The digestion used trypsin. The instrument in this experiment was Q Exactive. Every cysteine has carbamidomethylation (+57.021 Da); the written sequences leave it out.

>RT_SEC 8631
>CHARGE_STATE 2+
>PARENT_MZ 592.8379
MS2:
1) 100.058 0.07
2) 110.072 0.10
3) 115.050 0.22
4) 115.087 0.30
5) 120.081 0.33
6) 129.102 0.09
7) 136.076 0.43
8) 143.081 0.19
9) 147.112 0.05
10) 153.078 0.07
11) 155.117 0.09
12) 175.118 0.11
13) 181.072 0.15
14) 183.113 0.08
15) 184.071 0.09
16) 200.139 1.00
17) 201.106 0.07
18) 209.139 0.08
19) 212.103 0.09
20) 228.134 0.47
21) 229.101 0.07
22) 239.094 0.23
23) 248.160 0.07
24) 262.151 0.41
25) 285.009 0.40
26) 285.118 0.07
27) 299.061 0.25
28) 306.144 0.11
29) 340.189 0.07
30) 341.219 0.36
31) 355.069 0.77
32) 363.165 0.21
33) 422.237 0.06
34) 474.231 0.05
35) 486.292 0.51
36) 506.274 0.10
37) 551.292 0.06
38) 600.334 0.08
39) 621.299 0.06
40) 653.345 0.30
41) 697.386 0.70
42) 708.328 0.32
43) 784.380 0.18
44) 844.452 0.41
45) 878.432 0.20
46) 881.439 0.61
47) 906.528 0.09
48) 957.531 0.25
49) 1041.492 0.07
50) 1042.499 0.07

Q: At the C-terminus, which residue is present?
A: Lysine, written K.

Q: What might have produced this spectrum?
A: NLLFPNPLEK
Posterior probability: 99%

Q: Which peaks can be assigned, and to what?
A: {"200.139": "a2", "697.386": "y6", "486.292": "y4", "228.134": "b2", "844.452": "y7", "341.219": "b3", "120.081": "immonium F", "957.531": "y8", "129.102": "y1-18", "600.334": "y5", "340.189": "y6-18^2", "422.237": "internal PNPL", "147.112": "y1"}